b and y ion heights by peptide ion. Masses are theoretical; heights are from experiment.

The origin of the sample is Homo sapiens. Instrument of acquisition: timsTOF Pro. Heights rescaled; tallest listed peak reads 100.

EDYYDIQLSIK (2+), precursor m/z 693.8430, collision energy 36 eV
```text
347.229,97 <y3>
408.140,85 <b3>
460.313,45 <y4>
588.372,36 <y5>
701.456,77 <y6>
799.314,41 <b6>
816.483,83 <y7>
927.373,59 <b7>
979.546,47 <y8>
1142.609,63 <y9>
1257.636,100 <y10>
```

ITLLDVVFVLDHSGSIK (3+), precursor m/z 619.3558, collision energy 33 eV
```text
478.264,100 <y9(2+)>
601.332,91 <y11(2+)>
628.341,56 <y6>
708.380,50 <y13(2+)>
743.368,55 <y7>
856.452,19 <y8>
955.521,58 <y9>
1102.589,22 <y10>
1201.658,29 <y11>
1415.753,43 <y13>
```

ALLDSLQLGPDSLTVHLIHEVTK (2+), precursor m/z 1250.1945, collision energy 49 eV
```text
476.271,100 <y4>
500.271,61 <b5>
613.330,57 <y5>
741.414,80 <b7>
839.499,73 <y7>
854.498,69 <b8>
976.557,93 <y8>
1075.626,46 <y9>
1523.832,61 <b15>
```

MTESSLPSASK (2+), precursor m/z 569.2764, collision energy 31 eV
```text
234.145,12 <y2>
305.182,9 <y3>
362.138,13 <b3>
392.214,15 <y4>
449.170,5 <b4>
489.267,67 <y5>
536.202,3 <b5>
602.351,15 <y6>
649.286,10 <b6>
689.383,46 <y7>
746.339,9 <b7>
776.415,100 <y8>
833.371,6 <b8>
905.457,84 <y9>
1006.505,52 <y10>
```

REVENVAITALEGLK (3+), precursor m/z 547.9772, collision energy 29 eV
```text
286.151,45 <b2>
385.219,79 <b3>
446.261,77 <y4>
506.775,100 <b9(2+)>
514.262,54 <b4>
559.345,56 <y5>
628.305,84 <b5>
630.382,73 <y6>
727.373,85 <b6>
731.430,47 <y7>
798.410,46 <b7>
844.514,32 <y8>
915.551,44 <y9>
```

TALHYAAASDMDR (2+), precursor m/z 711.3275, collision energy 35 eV
```text
423.235,63 <b4>
586.298,73 <b5>
623.245,15 <y5>
657.336,44 <b6>
728.373,25 <b7>
765.320,43 <y7>
836.357,100 <y8>
999.420,75 <y9>
1136.479,60 <y10>
```

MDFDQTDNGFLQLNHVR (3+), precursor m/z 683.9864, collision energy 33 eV
```text
319.690,71 <y5(2+)>
394.143,56 <b3>
411.246,39 <y3>
440.262,59 <y7(2+)>
509.170,34 <b4>
525.289,75 <y4>
542.307,53 <y9(2+)>
599.328,67 <y10(2+)>
637.229,5 <b5>
638.373,21 <y5>
656.841,54 <y11(2+)>
707.365,65 <y12(2+)>
766.432,60 <y6>
771.395,51 <y13(2+)>
828.908,100 <y14(2+)>
879.516,45 <y7>
902.442,43 <y15(2+)>
959.956,50 <y16(2+)>
1024.368,50 <b9>
1026.584,33 <y8>
1083.606,44 <y9>
1197.649,25 <y10>
1312.676,31 <y11>
1413.723,13 <y12>
```

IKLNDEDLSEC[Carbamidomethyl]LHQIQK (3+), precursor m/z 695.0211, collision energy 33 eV
```text
327.190,100 <y5(2+)>
463.747,94 <y7(2+)>
516.314,50 <y4>
584.340,48 <b5>
653.373,64 <y5>
766.457,18 <y6>
784.375,60 <b13(2+)>
921.439,68 <y15(2+)>
926.488,59 <y7>
941.494,22 <b8>
985.486,39 <y16(2+)>
1142.562,7 <y9>
```

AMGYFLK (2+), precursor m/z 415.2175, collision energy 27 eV
```text
260.197,56 <y2>
407.265,52 <y3>
570.329,51 <y4>
627.350,100 <y5>
758.391,37 <y6>
```

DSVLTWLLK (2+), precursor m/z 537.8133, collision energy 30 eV
```text
260.197,88 <y2>
302.135,97 <b3>
559.360,100 <y4>
660.408,84 <y5>
773.492,51 <y6>
872.560,86 <y7>
```

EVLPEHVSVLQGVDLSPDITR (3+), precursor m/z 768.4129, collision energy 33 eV
```text
229.118,6 <b2>
342.202,68 <b3>
389.251,36 <y3>
446.232,62 <b8(2+)>
458.740,6 <y8(2+)>
504.278,41 <y4>
600.815,61 <y11(2+)>
601.330,32 <y5>
616.338,61 <b11(2+)>
644.848,63 <b12(2+)>
688.362,55 <y6>
694.383,36 <b13(2+)>
751.896,100 <b14(2+)>
801.446,68 <y7>
804.425,28 <b7>
851.954,30 <b16(2+)>
891.457,26 <b8>
916.473,97 <y8>
981.518,39 <y18(2+)>
990.525,55 <b9>
1015.542,42 <y9>
1038.060,68 <y19(2+)>
1072.563,40 <y10>
1103.609,29 <b10>
1200.622,78 <y11>
1288.690,34 <b12>
1387.758,15 <b13>
1502.785,26 <b14>
```

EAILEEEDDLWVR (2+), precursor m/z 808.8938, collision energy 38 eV
```text
314.171,100 <b3>
427.255,59 <b4>
460.267,54 <y3>
573.351,55 <y4>
688.378,81 <y5>
803.405,23 <y6>
932.447,52 <y7>
1044.437,34 <b9>
1061.490,41 <y8>
1190.532,32 <y9>
1303.616,69 <y10>
```